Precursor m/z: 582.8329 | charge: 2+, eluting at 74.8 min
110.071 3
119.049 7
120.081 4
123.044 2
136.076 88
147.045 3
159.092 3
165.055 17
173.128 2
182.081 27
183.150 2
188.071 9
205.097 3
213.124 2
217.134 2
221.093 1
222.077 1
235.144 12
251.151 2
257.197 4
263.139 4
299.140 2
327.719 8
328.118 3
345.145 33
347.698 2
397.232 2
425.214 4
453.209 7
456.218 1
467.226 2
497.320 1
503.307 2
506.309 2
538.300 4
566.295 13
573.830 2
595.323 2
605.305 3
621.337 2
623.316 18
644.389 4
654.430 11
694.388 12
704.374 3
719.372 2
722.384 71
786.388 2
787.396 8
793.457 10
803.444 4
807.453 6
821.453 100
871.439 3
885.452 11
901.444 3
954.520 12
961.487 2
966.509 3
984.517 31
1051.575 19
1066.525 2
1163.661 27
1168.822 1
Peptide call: LPFYFKRPP
ID confidence: high
Modifications: none | Calculated mass: 1163.6492 Da | Error: +1.8 ppm | Cleavages seen: 6 of 8 | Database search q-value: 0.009 | Species: Homo sapiens | Measured neutral mass: 1163.651 Da | Order not shown by the fragments: K6-R7
Peak annotations:
213.124 → y2
497.320 → y4
644.389 → y5
807.453 → y6
954.520 → y7
1051.575 → y8
183.150 → a2
573.830 → parent-H2O(2+)
120.081 → F immonium
136.076 → Y immonium
Probable co-eluting peptide: VTDHLGVVYY/2 at m/z 583.30, with y1 182.081, y2 345.145, b4 453.209, b5 566.295, b6 623.316, b7 722.384, b8 821.453, b9 984.517, y9 1066.525

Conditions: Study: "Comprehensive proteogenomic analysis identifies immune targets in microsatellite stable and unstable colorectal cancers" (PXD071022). The material is from Homo sapiens. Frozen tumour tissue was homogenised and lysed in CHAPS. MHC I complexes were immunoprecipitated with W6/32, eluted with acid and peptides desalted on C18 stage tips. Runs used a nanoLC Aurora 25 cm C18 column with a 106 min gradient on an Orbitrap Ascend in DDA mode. The peptides were measured without protease digestion. Spectra were acquired on Orbitrap Ascend.